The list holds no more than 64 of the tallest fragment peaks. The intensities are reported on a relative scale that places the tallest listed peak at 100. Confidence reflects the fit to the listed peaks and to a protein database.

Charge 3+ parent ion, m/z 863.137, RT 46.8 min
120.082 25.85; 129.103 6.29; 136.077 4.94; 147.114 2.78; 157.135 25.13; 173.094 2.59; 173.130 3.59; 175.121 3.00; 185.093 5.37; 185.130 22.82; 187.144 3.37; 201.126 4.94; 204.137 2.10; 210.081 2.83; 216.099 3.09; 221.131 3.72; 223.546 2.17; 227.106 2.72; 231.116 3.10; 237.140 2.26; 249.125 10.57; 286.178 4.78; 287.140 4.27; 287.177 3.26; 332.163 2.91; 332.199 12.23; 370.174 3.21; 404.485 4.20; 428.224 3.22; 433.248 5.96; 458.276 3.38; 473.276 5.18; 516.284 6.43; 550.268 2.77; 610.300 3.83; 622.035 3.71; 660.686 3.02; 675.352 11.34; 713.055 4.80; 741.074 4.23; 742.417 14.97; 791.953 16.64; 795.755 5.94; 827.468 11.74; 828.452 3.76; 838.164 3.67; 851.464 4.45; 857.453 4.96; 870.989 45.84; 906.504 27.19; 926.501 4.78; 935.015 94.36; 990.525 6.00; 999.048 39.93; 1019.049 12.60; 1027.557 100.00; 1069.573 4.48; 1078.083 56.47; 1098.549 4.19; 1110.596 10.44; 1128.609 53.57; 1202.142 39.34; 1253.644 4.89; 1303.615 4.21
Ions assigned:
1027.557,y_20++
935.015,y_18++
1078.083,y_21++
1128.609,y_22++
870.989,y_16++
999.048,y_19++
1202.142,y_23++
906.504,y_17++
120.082,imm(F)
157.135,a_2
185.130,b_2
791.953,y_14++
742.417,y_13++
1019.049,y_20-NH3++
332.199,b_3
827.468,y_15++
249.125,int. FT
516.284,b_5-H2O
990.525,y_19-NH3++
433.248,b_4
857.453,p-NH3+++
136.077,imm(Y)
286.178,int. LTA
926.501,y_18-NH3++
1069.573,y_21-NH3++
287.140,int. TGQ
221.131,y_4-NH3++
458.276,y_4
231.116,int. FT-H2O
216.099,int. GAS
175.121,y_1
173.094,int. TA
Best match: AIFTTGQGASAVGLTAYVQRHPVSR
Estimated confidence: 99%
Chemical formula: C114H183N35O34; Monoisotopic mass: 2586.3667 Da; Bond coverage: 13 of 24; Source protein: DNA replication licensing factor MCM2 (MCM2, P49736); Species: Homo sapiens; Neutral mass: 2586.389 Da

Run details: Species: Homo sapiens. Digest: trypsin. Fragmentation mode: HCD.